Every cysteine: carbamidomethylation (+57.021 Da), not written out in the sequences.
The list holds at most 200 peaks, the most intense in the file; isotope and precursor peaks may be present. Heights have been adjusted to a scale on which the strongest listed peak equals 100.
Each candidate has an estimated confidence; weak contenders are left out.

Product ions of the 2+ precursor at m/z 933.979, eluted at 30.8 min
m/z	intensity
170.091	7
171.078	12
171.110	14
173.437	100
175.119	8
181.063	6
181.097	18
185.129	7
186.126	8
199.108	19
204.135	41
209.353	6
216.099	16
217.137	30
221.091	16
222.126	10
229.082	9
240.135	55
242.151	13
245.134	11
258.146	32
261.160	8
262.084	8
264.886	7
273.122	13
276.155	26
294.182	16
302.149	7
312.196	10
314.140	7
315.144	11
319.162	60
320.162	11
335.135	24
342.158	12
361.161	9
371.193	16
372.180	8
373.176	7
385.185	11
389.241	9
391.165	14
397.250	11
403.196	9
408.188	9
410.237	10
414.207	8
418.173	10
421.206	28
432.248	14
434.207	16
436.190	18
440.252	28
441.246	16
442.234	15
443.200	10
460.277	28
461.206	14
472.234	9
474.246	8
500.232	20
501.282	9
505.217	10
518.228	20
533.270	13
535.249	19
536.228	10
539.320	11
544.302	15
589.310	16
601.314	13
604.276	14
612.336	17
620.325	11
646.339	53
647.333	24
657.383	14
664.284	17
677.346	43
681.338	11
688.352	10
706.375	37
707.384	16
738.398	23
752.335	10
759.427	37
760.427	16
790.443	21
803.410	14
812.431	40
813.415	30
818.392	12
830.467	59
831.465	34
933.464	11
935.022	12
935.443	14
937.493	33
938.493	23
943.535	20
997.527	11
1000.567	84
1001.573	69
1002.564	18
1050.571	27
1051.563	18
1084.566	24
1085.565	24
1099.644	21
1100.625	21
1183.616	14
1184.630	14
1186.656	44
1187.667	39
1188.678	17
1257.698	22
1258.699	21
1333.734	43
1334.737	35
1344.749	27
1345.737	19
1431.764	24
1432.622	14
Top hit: YGNTSSASVGIALGEAIEK
Confidence in the match: strong
Other possibilities: YGNTSSASVGIALGEALEK (very weak)
I/L variants: identical fragment masses.
Molecular formula: C80H131N21O30 | Monoisotopic mass: 1865.9371 Da | Matched intensity: 33% | Cleavages seen: 16 of 18 | Taxon: Fusobacterium nucleatum | Neutral mass: 1865.943 Da | Residues whose order the peaks leave open: Y1-G2, E18-K19
Fragment ions for the first candidate: 276.155 is y2 +EK | 389.241 is y3 +I | 460.277 is y4 +A | 589.310 is y5 +E | 646.339 is y6 +G | 759.427 is y7 +L | 830.467 is y8 +A | 943.535 is y9 +I | 1000.567 is y10 +G | 1099.644 is y11 +V | 1186.656 is y12 +S | 1257.698 is y13 +A | 1344.749 is y14 +S | 1431.764 is y15 +S | 221.091 is b2 +YG | 335.135 is b3 +N | 436.190 is b4 +T | 258.146 is y2-H2O | 418.173 is b4-H2O | 408.188 is a4 | 242.151 is int. GIA | 273.122 is int. GNT | 371.193 is int. ALGE | 760.427 is y7 iso1 | 831.465 is y8 iso1 | 1001.573 is y10 iso1 | 1187.667 is y12 iso1 | 1188.678 is y12 iso2 | 1258.699 is y13 iso1

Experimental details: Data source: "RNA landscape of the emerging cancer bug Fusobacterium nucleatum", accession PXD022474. The sample analysed here came from Fusobacterium nucleatum subsp. nucleatum ATCC 23726. Conditions of this sample: strain: ATCC 23726. Proteins were cut into peptides with trypsin. Instrument = Orbitrap Fusion; fragmentation = HCD.